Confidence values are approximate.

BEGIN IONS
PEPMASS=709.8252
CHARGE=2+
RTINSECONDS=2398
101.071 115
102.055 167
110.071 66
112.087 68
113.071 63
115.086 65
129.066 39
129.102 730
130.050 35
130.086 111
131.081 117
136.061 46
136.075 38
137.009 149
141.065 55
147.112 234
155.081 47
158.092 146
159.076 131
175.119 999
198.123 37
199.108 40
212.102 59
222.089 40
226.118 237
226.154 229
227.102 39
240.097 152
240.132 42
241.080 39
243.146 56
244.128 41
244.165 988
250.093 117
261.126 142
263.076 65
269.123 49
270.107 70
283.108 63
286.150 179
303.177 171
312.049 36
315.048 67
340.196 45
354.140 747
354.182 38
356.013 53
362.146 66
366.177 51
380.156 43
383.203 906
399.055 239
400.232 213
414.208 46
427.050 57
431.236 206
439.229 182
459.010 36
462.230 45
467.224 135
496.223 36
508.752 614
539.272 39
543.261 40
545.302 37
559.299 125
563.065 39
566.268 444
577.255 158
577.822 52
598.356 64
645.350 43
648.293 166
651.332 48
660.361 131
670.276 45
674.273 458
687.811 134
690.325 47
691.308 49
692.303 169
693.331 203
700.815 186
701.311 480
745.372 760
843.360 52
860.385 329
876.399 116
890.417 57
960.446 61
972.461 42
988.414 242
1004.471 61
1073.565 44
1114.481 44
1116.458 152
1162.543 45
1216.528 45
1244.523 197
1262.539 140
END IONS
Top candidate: GTEDRDWQQQR - secure
Modifications: none | Molecular formula: C57H87N21O22 | Explained intensity: 39% | Residues the ladder does not order: G1-T2, R5-D6
Marked peaks: 175.119 = y1 | 303.177 = y2 | 431.236 = y3 | 559.299 = y4 | 745.372 = y5 | 508.752 = y7^2 | 566.268 = y8^2 | 159.076 = b2 | 674.273 = b6 | 988.414 = b8 | 1116.458 = b9 | 1244.523 = b10 | 158.092 = y1-NH3 | 286.150 = y2-NH3 | 414.208 = y3-NH3 | 141.065 = b2-H2O | 270.107 = b3-H2O | 131.081 = a2 | 1216.528 = a10 | 700.815 = prec-H2O^2 | 701.311 = prec-NH3^2 | 101.071 = imm Q | 102.055 = imm E | 112.087 = imm R-NH3

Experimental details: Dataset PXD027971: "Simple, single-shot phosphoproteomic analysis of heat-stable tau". Species listed for the study: Macaca mulatta and Rattus norvegicus. Peptides were produced with trypsin as the protease. Instrument = Q Exactive.